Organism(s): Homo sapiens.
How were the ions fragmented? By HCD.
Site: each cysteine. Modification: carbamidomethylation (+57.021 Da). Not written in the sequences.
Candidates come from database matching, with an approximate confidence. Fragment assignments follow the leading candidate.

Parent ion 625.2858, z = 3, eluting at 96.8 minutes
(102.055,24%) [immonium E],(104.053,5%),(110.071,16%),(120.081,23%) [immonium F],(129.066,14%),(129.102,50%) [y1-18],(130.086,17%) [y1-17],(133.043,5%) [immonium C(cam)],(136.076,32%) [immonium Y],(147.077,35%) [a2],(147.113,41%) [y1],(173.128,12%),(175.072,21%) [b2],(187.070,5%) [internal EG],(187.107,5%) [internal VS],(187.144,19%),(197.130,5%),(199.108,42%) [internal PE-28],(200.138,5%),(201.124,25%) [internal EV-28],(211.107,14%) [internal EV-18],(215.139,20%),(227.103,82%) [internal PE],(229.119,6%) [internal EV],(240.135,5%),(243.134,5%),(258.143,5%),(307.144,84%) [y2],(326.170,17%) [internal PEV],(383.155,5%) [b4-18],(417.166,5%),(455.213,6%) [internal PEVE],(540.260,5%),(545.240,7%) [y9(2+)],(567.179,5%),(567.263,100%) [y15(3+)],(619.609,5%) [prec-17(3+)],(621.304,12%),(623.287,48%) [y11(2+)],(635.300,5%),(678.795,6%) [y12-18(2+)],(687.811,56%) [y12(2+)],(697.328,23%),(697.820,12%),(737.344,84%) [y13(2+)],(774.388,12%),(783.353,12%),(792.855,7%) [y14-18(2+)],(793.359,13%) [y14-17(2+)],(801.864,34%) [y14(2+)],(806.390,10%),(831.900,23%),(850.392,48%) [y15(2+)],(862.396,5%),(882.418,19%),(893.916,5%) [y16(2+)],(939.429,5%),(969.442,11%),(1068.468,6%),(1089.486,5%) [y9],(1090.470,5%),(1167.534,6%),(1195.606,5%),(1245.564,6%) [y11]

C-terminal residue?
K, lysine.

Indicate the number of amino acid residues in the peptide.
17 residues.

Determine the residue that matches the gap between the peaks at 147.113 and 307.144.
With a residue mass of 160.031, cysteine (C) with carbamidomethylation matches the gap of 160.031.

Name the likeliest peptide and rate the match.
SSPEVEGVSGRYFGDCK
Confidence: high, 99%
Other candidates: -